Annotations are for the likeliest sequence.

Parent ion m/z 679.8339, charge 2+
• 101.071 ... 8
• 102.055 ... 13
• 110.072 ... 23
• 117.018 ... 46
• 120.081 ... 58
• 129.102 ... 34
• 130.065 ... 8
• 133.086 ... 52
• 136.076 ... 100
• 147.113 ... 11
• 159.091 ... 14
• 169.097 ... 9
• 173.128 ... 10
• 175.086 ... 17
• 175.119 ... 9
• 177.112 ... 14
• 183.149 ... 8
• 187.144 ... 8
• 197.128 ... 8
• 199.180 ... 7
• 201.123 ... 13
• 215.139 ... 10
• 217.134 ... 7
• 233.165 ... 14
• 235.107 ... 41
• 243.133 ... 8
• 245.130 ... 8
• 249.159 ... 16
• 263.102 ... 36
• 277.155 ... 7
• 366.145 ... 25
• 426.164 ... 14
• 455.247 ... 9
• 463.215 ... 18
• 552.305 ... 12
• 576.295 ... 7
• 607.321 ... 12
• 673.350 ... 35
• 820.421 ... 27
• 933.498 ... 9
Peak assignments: 147.11 (y(1) +K); 463.22 (y(5)); 576.30 (y(6) +L); 673.35 (y(7) +P); 820.42 (y(8) +F); 933.50 (y(9) +I); 263.10 (b(2) +DF); 426.16 (b(3) +Y); 129.10 (y(1)-H2O); 235.11 (a(2)); 217.13 (internal FP-CO); 245.13 (internal FP); 249.16 (internal YI-CO); 277.16 (internal YI); 120.08 (imm. F); 136.08 (imm. Y)
Peptide matches:
  DFYIFPLGSGDK 99%
Modifications: none; Formula: C65H91N13O19; Explained intensity: 55%; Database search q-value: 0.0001

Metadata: The sample derives from Drosophila melanogaster. Proteins were digested with trypsin. Spectra were recorded on Q Exactive using HCD fragmentation.